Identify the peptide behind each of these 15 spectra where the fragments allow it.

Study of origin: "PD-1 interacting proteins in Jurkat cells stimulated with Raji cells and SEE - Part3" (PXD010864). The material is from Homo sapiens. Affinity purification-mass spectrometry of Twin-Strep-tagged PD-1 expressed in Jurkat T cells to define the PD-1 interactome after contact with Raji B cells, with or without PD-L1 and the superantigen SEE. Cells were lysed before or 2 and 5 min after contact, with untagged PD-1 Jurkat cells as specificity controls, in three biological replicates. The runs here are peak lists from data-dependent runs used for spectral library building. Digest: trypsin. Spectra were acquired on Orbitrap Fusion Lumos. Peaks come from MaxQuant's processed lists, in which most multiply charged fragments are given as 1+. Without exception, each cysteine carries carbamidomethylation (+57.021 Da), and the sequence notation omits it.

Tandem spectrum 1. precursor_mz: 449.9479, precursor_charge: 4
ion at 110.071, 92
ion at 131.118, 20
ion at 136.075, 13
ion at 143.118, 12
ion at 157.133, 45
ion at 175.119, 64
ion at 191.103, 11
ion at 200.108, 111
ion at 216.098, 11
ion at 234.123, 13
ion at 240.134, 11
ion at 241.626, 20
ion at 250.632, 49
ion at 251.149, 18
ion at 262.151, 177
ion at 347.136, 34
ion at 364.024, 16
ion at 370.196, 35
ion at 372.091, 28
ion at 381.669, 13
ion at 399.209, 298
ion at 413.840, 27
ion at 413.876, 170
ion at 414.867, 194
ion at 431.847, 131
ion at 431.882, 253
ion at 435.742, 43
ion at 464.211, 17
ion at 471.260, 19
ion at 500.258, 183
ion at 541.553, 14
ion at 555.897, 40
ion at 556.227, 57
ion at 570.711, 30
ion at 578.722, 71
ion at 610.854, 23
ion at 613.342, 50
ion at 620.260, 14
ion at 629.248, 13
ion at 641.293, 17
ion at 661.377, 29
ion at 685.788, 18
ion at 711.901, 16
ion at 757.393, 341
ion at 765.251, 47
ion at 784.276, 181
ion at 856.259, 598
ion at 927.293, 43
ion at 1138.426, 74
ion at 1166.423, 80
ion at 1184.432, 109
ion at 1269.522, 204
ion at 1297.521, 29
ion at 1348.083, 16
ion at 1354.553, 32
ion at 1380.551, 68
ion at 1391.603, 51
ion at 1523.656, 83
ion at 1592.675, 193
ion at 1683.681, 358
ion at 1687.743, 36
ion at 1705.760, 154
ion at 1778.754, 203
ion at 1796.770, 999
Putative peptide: ICDQWDALGSLTHSR + a calcium ion in place of two protons (+37.947 Da) (site open)
Probability: 90%
Competing matches: none found
What each peak is: 110.071 -> imm. H, 175.119 -> y(1), 191.103 -> y(3)-H2O²⁺, 200.108 -> y(3)²⁺, 241.626 -> y(4)-H2O²⁺, 250.632 -> y(4)²⁺, 262.151 -> y(2), 370.196 -> y(7)-H2O²⁺, 381.669 -> y(13)⁴⁺, 399.209 -> y(3), 435.742 -> y(8)²⁺, 471.260 -> y(9)²⁺, 500.258 -> y(4), 613.342 -> y(5), 757.393 -> y(7), 856.259 -> b(6), 927.293 -> b(7), 1166.423 -> b(10)-H2O, 1184.432 -> b(10), 1269.522 -> a(11), 1297.521 -> b(11), 1380.551 -> b(12)-H2O, 1523.656 -> y(13), 1683.681 -> y(14), 1796.770 -> precursor

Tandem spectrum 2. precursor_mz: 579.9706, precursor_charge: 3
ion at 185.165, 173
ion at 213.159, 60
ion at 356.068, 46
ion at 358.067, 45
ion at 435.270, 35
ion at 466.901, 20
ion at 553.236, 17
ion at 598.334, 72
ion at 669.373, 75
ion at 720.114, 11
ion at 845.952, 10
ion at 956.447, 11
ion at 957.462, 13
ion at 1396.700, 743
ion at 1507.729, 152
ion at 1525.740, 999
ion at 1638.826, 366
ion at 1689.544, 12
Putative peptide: VIEPQYFGLAYLFR + a sodium ion in place of a proton (+21.982 Da) (site open)
Probability: 40%
Competing matches: none found
What each peak is: 185.165 -> a(2), 213.159 -> b(2), 435.270 -> y(3), 598.334 -> y(4), 669.373 -> y(5), 956.447 -> b(8), 1507.729 -> y(12)-H2O, 1525.740 -> y(12), 1638.826 -> y(13)

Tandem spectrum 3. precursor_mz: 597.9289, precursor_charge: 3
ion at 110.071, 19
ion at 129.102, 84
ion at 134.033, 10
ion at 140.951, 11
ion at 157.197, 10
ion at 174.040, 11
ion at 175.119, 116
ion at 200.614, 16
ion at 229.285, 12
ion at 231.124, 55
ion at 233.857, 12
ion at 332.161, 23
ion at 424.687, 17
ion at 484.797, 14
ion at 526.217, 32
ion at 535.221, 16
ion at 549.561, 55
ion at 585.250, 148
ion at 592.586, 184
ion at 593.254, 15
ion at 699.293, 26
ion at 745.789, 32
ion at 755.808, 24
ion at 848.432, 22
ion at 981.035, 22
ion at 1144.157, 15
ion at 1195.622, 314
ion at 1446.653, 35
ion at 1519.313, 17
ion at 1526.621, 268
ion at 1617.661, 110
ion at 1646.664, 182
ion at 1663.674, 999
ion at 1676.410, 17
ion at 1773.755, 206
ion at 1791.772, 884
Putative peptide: KHEAFESDLAAHQDR, carrying a calcium ion in place of two protons (+37.947 Da) at an undetermined site
Probability: 40%
Competing matches: none found
What each peak is: 110.071 -> imm. H, 175.119 -> y(1), 424.687 -> y(7)²⁺, 699.293 -> y(12)²⁺, 1526.621 -> y(13), 1617.661 -> b(14), 1646.664 -> y(14)-NH3, 1663.674 -> y(14), 1791.772 -> precursor

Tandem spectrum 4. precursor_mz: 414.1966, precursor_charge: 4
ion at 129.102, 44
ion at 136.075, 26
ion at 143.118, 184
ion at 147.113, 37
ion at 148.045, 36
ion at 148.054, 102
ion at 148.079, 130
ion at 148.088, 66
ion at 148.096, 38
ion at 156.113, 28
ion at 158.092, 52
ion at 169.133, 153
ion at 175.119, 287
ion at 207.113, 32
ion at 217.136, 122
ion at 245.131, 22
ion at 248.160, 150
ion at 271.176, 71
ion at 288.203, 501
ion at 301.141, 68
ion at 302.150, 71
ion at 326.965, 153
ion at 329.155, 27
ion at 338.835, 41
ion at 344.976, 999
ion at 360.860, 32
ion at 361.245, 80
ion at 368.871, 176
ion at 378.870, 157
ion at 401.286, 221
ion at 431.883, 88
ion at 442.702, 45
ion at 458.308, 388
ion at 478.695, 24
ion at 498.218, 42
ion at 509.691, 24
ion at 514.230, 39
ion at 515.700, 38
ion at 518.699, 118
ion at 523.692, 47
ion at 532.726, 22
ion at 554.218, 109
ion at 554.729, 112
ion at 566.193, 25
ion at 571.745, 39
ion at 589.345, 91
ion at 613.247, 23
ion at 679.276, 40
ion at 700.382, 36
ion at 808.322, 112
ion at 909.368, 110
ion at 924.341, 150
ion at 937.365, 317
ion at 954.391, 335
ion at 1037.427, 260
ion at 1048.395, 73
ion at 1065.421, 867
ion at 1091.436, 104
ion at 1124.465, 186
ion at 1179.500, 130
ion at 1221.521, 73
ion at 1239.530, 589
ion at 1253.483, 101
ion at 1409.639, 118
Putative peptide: IMGIPEEEQMGLLR and a calcium ion in place of two protons (+37.947 Da), position not fixed by the fragments
Probability: 90%
Competing matches: none found
What each peak is: 158.092 -> y(1)-NH3, 175.119 -> y(1), 217.136 -> a(2), 245.131 -> b(2), 271.176 -> y(2)-NH3, 288.203 -> y(2), 302.150 -> b(3), 401.286 -> y(3), 458.308 -> y(4), 571.745 -> y(9)²⁺, 589.345 -> y(5), 679.276 -> b(6), 700.382 -> y(6)-NH3, 808.322 -> b(7), 909.368 -> a(8), 937.365 -> b(8), 1037.427 -> a(9), 1048.395 -> b(9)-NH3, 1065.421 -> b(9), 1124.465 -> y(9)-H2O, 1221.521 -> y(10)-H2O, 1239.530 -> y(10), 1253.483 -> b(11), 1409.639 -> y(12)

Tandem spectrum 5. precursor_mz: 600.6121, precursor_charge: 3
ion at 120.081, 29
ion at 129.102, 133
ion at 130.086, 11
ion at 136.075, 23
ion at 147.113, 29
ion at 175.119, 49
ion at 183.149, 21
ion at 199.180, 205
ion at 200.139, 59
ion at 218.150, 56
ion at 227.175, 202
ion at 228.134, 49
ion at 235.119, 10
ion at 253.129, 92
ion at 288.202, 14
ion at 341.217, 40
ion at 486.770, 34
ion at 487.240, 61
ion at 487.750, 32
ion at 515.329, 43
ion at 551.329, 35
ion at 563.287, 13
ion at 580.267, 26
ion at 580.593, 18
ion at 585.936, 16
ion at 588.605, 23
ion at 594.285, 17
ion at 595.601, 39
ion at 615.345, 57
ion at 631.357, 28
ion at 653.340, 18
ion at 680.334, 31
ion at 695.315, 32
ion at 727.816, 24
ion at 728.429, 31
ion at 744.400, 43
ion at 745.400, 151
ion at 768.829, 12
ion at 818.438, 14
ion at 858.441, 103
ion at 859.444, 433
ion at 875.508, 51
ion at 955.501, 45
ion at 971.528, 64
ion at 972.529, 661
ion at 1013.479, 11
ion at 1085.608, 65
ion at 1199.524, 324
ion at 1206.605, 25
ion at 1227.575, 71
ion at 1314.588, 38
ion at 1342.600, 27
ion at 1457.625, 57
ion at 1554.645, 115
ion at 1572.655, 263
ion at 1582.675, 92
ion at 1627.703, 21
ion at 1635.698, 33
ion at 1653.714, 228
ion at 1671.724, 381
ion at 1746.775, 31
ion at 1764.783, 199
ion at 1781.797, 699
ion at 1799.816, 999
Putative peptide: KVDDDLGTIESLEEAK, carrying a calcium ion in place of two protons (+37.947 Da) at an undetermined site
Probability: 35%
Competing matches: none found
What each peak is: 129.102 -> y(1)-H2O, 130.086 -> y(1)-NH3, 147.113 -> y(1), 200.139 -> y(2)-H2O, 218.150 -> y(2), 1227.575 -> y(11), 1342.600 -> y(12), 1457.625 -> y(13), 1554.645 -> y(14)-H2O, 1572.655 -> y(14), 1582.675 -> b(14), 1635.698 -> b(15)-H2O, 1653.714 -> b(15), 1671.724 -> y(15), 1799.816 -> precursor

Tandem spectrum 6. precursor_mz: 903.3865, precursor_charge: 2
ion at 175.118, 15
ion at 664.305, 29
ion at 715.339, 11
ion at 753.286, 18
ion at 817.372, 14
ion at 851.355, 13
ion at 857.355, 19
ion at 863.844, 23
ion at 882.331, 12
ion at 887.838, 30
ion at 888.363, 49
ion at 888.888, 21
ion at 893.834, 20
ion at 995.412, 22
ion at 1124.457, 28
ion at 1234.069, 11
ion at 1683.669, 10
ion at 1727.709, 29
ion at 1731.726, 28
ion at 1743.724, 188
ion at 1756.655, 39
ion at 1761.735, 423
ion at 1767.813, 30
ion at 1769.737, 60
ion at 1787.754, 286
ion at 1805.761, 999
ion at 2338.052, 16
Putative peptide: VVHSYEELEENYTR and a calcium ion in place of two protons (+37.947 Da), position not fixed by the fragments
Probability: 40%
Competing matches: none found
What each peak is: 175.118 -> y(1), 664.305 -> y(5)-H2O, 753.286 -> b(6), 882.331 -> b(7), 995.412 -> b(8), 1124.457 -> b(9), 1805.761 -> precursor

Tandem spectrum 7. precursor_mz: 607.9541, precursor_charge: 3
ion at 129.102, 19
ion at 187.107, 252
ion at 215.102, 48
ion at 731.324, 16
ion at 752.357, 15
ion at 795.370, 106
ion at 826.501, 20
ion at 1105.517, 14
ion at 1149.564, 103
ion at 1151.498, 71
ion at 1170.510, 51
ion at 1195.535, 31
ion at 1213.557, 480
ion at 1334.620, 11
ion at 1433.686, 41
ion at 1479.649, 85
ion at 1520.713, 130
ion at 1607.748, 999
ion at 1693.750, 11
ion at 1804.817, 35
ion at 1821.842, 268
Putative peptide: DVSSVELLMNNHQGIK plus a calcium ion in place of two protons (+37.947 Da), site not determined
Probability: 40%
Competing matches: none found
What each peak is: 129.102 -> y(1)-H2O, 187.107 -> a(2), 215.102 -> b(2), 795.370 -> y(14)-H2O²⁺, 1334.620 -> y(11), 1433.686 -> y(12), 1520.713 -> y(13), 1607.748 -> y(14), 1821.842 -> precursor

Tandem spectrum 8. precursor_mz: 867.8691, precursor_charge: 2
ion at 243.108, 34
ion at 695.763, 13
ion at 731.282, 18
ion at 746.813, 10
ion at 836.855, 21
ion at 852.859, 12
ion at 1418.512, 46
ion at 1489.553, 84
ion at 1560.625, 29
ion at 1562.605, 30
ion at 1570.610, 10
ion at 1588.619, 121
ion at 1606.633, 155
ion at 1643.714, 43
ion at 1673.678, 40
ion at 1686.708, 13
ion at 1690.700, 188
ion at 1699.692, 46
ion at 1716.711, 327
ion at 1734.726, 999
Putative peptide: NQLEESEFTCAAAVK with a calcium ion in place of two protons (+37.947 Da); the site is not settled
Probability: 40%
Competing matches: none found
What each peak is: 243.108 -> b(2), 746.813 -> y(13)²⁺, 1418.512 -> b(12), 1489.553 -> b(13), 1560.625 -> a(14), 1570.610 -> b(14)-H2O, 1588.619 -> b(14), 1734.726 -> precursor

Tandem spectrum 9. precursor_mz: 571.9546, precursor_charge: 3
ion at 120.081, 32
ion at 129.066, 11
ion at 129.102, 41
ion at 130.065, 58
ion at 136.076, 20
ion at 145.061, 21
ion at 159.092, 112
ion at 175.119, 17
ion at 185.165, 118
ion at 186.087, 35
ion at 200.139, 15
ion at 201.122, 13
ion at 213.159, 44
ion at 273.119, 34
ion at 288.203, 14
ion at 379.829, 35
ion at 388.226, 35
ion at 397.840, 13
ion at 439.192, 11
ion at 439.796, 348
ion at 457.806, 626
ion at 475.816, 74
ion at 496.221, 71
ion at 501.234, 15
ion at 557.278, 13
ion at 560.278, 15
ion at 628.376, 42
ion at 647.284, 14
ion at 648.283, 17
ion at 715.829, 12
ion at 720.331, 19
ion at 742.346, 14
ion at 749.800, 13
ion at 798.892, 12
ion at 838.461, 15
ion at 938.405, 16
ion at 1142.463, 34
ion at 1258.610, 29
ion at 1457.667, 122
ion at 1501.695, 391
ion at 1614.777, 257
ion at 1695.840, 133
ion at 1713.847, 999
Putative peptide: VLAGDKNFITAEELR + a calcium ion in place of two protons (+37.947 Da) (site open)
Probability: 40%
Competing matches: none found
What each peak is: 120.081 -> imm. F, 175.119 -> y(1), 185.165 -> a(2), 213.159 -> b(2), 288.203 -> y(2), 501.234 -> y(13)³⁺, 715.829 -> y(12)²⁺, 742.346 -> y(13)-H2O²⁺, 798.892 -> y(14)-H2O²⁺, 1258.610 -> y(10), 1501.695 -> y(13), 1614.777 -> y(14), 1713.847 -> precursor

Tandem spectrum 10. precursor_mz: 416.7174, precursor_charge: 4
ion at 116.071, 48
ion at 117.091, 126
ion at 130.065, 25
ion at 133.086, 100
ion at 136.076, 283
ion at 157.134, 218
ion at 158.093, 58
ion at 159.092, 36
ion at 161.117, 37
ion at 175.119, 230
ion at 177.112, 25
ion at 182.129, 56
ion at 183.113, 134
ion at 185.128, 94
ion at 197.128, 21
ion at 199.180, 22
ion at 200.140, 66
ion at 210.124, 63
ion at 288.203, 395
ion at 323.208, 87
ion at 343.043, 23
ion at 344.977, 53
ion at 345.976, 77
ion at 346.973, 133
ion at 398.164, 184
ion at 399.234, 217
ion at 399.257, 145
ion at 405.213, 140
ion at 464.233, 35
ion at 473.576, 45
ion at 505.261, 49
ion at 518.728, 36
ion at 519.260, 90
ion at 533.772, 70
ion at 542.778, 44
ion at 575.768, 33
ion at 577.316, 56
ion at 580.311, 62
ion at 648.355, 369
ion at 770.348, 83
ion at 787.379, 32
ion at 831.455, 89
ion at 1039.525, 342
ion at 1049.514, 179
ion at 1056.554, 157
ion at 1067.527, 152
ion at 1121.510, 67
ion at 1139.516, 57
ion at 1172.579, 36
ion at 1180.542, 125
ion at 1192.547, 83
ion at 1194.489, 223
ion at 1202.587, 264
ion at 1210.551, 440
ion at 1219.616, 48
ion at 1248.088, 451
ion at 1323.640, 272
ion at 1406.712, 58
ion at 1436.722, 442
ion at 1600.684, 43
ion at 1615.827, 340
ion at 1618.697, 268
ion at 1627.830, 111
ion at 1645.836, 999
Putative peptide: no confident match

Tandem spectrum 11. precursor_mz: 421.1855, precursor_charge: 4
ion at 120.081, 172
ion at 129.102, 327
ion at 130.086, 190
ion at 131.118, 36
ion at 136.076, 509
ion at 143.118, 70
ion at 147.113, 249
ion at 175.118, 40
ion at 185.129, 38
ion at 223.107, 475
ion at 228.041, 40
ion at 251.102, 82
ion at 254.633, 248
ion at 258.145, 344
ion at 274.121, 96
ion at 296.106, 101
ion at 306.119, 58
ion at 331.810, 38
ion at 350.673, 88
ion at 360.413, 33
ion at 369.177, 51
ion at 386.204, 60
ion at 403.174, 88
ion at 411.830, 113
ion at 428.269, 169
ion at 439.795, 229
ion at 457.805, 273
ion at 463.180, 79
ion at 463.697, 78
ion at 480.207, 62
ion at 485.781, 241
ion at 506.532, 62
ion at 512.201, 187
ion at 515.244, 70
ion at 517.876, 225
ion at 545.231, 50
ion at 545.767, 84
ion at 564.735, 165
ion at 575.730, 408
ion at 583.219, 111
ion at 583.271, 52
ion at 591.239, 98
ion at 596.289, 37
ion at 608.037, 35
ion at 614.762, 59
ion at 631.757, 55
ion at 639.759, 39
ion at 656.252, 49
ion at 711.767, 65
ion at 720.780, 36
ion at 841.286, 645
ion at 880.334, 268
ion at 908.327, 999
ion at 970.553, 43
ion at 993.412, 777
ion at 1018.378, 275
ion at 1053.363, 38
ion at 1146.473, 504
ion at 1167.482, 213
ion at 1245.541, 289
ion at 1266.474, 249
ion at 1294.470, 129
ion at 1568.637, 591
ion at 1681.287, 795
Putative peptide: LCYVGYNIEQEQK, carrying a calcium ion in place of two protons (+37.947 Da) at an undetermined site
Probability: 90%
Competing matches: none found
What each peak is: 129.102 -> y(1)-H2O, 130.086 -> y(1)-NH3, 136.076 -> imm. Y, 147.113 -> y(1), 258.145 -> y(2)-NH3, 274.121 -> b(2), 386.204 -> y(3)-H2O, 463.697 -> y(7)²⁺, 515.244 -> y(4)-NH3, 545.231 -> y(8)²⁺, 564.735 -> y(9)-H2O²⁺, 614.762 -> y(10)-NH3²⁺, 1146.473 -> y(9), 1245.541 -> y(10), 1568.637 -> y(12)

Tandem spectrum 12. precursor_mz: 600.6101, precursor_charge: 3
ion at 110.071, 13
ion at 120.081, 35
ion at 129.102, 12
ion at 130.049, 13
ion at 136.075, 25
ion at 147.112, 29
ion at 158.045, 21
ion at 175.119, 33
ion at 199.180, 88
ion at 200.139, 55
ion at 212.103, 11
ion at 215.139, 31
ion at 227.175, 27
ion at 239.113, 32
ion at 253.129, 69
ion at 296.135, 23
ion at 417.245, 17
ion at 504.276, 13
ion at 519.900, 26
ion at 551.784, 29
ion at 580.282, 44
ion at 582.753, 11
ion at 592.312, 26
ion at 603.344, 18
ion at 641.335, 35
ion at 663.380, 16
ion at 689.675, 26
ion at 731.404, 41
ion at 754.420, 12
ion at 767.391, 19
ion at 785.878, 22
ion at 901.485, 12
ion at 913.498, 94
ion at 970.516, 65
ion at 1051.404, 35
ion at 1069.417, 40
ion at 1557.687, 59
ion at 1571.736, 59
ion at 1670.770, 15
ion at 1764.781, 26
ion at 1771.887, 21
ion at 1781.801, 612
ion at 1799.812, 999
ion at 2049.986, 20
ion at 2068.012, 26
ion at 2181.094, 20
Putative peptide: EICELTGIDQSVLER and a calcium ion in place of two protons (+37.947 Da), position not fixed by the fragments
Probability: 40%
Competing matches: none found
What each peak is: 175.119 -> y(1), 215.139 -> a(2), 417.245 -> y(3), 519.900 -> y(13)³⁺, 603.344 -> y(5), 731.404 -> y(6), 1051.404 -> b(9)-H2O, 1069.417 -> b(9), 1557.687 -> y(13), 1670.770 -> y(14), 1799.812 -> precursor

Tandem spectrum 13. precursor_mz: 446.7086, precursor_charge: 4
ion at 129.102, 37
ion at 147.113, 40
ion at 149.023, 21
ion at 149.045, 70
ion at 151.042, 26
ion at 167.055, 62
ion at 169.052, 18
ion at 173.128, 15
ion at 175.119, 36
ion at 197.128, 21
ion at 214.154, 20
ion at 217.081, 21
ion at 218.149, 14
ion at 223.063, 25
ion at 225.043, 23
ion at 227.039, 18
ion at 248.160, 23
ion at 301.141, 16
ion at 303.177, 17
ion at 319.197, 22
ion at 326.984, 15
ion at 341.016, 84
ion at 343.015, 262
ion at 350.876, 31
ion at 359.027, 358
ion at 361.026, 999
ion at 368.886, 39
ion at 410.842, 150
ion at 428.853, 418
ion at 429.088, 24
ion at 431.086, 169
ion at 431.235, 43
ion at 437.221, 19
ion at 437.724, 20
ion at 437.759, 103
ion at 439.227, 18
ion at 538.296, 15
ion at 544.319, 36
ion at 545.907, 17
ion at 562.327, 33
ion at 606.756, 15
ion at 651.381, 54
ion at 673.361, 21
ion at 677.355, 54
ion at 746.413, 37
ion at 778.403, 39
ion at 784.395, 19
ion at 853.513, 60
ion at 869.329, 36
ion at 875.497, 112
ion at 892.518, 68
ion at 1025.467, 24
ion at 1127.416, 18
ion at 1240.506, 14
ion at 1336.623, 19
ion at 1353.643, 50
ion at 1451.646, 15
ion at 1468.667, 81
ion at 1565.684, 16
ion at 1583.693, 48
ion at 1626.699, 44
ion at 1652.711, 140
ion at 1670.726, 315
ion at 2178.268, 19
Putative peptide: LSDDNTIGKEEIQQR and a calcium ion in place of two protons (+37.947 Da), position not fixed by the fragments
Probability: 90%
Competing matches: none found
What each peak is: 173.128 -> a(2), 175.119 -> y(1), 303.177 -> y(2), 431.235 -> y(3), 544.319 -> y(4), 673.361 -> y(5), 1025.467 -> y(8), 1240.506 -> b(11), 1336.623 -> y(11)-NH3, 1353.643 -> y(11), 1451.646 -> y(12)-NH3, 1468.667 -> y(12), 1565.684 -> y(13)-H2O, 1583.693 -> y(13), 1652.711 -> y(14)-H2O, 1670.726 -> y(14)

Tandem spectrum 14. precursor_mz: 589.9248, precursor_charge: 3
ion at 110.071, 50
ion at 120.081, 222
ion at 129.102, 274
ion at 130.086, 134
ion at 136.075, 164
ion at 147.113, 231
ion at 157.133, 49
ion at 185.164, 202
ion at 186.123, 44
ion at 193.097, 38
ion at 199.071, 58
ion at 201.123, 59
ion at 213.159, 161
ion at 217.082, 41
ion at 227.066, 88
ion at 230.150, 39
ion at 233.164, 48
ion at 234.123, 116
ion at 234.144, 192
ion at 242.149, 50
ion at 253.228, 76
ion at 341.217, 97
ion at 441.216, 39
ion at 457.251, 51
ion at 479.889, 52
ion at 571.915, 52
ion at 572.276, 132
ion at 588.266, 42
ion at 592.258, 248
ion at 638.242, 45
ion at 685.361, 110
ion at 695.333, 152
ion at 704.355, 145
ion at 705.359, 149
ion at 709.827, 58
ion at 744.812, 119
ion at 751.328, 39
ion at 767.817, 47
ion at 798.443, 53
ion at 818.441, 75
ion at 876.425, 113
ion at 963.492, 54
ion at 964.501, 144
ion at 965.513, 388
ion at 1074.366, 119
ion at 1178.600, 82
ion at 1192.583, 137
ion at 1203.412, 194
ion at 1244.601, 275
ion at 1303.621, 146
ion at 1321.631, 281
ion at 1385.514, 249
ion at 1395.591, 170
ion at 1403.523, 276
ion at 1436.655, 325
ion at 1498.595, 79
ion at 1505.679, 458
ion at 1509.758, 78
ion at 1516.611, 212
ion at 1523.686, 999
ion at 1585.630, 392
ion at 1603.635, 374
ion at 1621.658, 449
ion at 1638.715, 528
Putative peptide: EDSDEVHLEELSLSK, carrying a calcium ion in place of two protons (+37.947 Da) at an undetermined site
Probability: 90%
Competing matches: none found
What each peak is: 110.071 -> imm. H, 129.102 -> y(1)-H2O, 130.086 -> y(1)-NH3, 147.113 -> y(1), 201.123 -> LS internal, 217.082 -> a(2), 227.066 -> b(2)-H2O, 234.144 -> y(2), 709.827 -> y(12)-H2O²⁺, 767.817 -> b(13)²⁺, 1074.366 -> b(9)-H2O, 1192.583 -> y(10), 1203.412 -> b(10)-H2O, 1303.621 -> y(11)-H2O, 1321.631 -> y(11), 1403.523 -> b(12)-H2O, 1436.655 -> y(12), 1505.679 -> y(13)-H2O, 1516.611 -> b(13)-H2O, 1523.686 -> y(13), 1603.635 -> b(14)-H2O, 1621.658 -> b(14), 1638.715 -> y(14)

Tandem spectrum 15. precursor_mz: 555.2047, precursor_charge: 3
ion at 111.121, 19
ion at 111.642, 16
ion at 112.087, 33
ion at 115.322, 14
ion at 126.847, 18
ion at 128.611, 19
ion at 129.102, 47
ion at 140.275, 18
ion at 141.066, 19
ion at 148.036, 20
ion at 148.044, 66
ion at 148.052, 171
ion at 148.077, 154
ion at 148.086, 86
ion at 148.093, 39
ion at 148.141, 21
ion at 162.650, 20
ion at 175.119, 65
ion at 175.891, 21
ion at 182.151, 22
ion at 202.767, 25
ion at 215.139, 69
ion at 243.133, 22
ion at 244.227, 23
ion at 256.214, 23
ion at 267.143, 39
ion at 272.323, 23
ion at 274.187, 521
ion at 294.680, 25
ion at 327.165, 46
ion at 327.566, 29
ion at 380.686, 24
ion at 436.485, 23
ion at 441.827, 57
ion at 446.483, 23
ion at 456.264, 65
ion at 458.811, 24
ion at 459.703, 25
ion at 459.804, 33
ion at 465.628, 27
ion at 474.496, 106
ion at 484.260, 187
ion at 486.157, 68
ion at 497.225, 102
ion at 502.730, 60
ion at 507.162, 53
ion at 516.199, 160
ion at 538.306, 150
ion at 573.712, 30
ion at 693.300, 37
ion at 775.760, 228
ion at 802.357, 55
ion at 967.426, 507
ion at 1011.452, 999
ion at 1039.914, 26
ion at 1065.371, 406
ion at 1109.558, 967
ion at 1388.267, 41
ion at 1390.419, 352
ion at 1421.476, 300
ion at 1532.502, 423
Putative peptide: IECDDKGDGSCDVR, carrying a calcium ion in place of two protons (+37.947 Da) at an undetermined site
Probability: 90%
Competing matches: none found
What each peak is: 112.087 -> imm. R-NH3, 175.119 -> y(1), 215.139 -> a(2), 243.133 -> b(2), 274.187 -> y(2), 474.496 -> y(12)³⁺, 486.157 -> b(8)²⁺, 516.199 -> y(9)²⁺, 573.712 -> y(10)²⁺, 693.300 -> y(6), 775.760 -> y(13)²⁺, 1390.419 -> b(12), 1421.476 -> y(12), 1532.502 -> y(13)-H2O